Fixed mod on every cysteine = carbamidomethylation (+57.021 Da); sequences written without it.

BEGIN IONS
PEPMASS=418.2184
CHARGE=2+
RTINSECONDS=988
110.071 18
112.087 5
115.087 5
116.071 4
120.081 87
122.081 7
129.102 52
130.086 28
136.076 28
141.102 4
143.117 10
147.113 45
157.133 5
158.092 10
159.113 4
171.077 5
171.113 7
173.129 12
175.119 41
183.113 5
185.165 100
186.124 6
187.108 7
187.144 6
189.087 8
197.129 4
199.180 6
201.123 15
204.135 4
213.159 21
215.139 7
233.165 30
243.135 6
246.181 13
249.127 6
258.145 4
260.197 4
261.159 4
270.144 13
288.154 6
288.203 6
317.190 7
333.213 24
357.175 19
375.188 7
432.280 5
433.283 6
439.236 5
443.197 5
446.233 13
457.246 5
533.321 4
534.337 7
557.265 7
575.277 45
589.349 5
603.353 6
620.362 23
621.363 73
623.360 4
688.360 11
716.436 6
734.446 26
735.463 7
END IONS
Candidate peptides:
1. FLEEAAR [0.85]
Precursor error: -1.6 ppm
Share of listed intensity explained: 27%
Bonds covered: 5 of 6
Neutral mass: 834.422 Da
Labelled peaks:
R-NH3 immonium: 112.087
F immonium: 120.081
y1-NH3: 158.092
y1: 175.119
a2: 233.165
b2: 261.159
y3: 317.190
y4: 446.233
y5-H2O: 557.265
y5: 575.277
y6: 688.360

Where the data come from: Experimental condition: organism: human gut metagenome; material: feces (ex vivo cultured gut microbiota). Digest: trypsin. Instrument: Orbitrap Exploris 480, HCD.